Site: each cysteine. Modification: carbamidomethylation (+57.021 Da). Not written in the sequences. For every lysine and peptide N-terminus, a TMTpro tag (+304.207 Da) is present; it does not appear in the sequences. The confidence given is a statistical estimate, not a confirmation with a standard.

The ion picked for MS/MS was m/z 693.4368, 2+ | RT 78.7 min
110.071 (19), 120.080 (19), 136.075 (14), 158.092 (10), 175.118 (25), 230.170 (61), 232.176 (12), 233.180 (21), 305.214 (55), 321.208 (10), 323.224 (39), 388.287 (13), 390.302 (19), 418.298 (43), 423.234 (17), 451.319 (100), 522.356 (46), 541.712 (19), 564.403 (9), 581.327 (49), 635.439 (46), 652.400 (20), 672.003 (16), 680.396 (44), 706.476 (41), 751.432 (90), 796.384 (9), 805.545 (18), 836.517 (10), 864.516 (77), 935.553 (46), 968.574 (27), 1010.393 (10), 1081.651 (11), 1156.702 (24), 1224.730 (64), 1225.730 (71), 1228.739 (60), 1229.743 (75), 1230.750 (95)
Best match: LM[+31.9898]VALAK (90%)
Precursor mass error: -1.3 ppm; Explained intensity: 50%; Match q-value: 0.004; Precursor neutral mass: 1384.859 Da; Residues the ladder does not order: none
Assignments:
110.071 19 n/a
120.080 19 n/a
136.075 14 n/a
158.092 10 n/a
175.118 25 n/a
230.170 61 n/a
232.176 12 n/a
233.180 21 n/a
305.214 55 intact tag
321.208 10 n/a
323.224 39 n/a
388.287 13 n/a
390.302 19 a1
418.298 43 b1
423.234 17 n/a
451.319 100 y1
522.356 46 y2
541.712 19 n/a
564.403 9 n/a
581.327 49 b2
635.439 46 y3
652.400 20 a3
672.003 16 n/a
680.396 44 b3
706.476 41 y4
751.432 90 b4
796.384 9 n/a
805.545 18 y5
836.517 10 a5
864.516 77 b5
935.553 46 b6
968.574 27 y6
1010.393 10 n/a
1081.651 11 n/a
1156.702 24 n/a
1224.730 64 n/a
1225.730 71 n/a
1228.739 60 n/a
1229.743 75 n/a
1230.750 95 n/a

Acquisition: Organism: Homo sapiens. The sample was digested using trypsin. Instrument: Orbitrap Exploris 480 (fragmentation by HCD).